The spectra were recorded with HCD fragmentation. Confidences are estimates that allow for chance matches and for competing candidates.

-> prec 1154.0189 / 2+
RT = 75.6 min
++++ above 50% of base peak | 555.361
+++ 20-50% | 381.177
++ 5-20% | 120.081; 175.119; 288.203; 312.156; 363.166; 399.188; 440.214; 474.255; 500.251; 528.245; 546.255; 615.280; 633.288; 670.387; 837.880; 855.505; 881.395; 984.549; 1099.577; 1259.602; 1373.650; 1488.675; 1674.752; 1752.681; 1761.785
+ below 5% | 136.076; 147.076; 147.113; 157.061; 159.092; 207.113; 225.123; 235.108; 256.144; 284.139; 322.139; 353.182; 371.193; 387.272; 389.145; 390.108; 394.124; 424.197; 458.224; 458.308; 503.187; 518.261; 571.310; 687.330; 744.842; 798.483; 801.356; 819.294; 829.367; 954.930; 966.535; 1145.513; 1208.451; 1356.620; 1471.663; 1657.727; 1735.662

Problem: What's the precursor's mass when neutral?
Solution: Using (m/z − 1.00728) × 2, the mass is 2306.023 Da.

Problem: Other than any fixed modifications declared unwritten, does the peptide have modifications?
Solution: Yes, this peptide has cyclisation to pyroglutamate on the N-terminus and carbamidomethylation on C10.

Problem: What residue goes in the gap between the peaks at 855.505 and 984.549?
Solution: The spacing of 129.044 matches glutamate (E), whose residue mass is 129.043.

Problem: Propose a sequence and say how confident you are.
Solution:
1) (pyro)-QLSSFSWDNC(cam)DEGKDPAVIR - very strong

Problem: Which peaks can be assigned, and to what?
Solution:
immonium F 120.081
immonium W 159.092
y1+ 175.119
b2-H2O+ 207.113
b2+ 225.123
internal SF 235.108
y2+ 288.203
b3+ 312.156
internal SSF 322.139
a4+ 371.193
b4-H2O+ 381.177
y3+ 387.272
internal SWD 389.145
internal DNC(cam) 390.108
b4+ 399.188
y4+ 458.308
internal SWDN 503.187
a5+ 518.261
b5-H2O+ 528.245
b5+ 546.255
y5+ 555.361
b6-H2O+ 615.280
b6+ 633.288
y6+ 670.387
y12++ 687.330
y13++ 744.842
y7+ 798.483
b7-H2O+ 801.356
y14-NH3++ 829.367
y14++ 837.880
y8+ 855.505
y15++ 881.395
y16++ 954.930
y9-H2O+ 966.535
y9+ 984.549
y10+ 1099.577
precursor-NH3++ 1145.513
y11+ 1259.602
y12-NH3+ 1356.620
y12+ 1373.650
y13+ 1488.675
y14-NH3+ 1657.727
y14+ 1674.752
b15-NH3+ 1735.662
b15+ 1752.681
y15+ 1761.785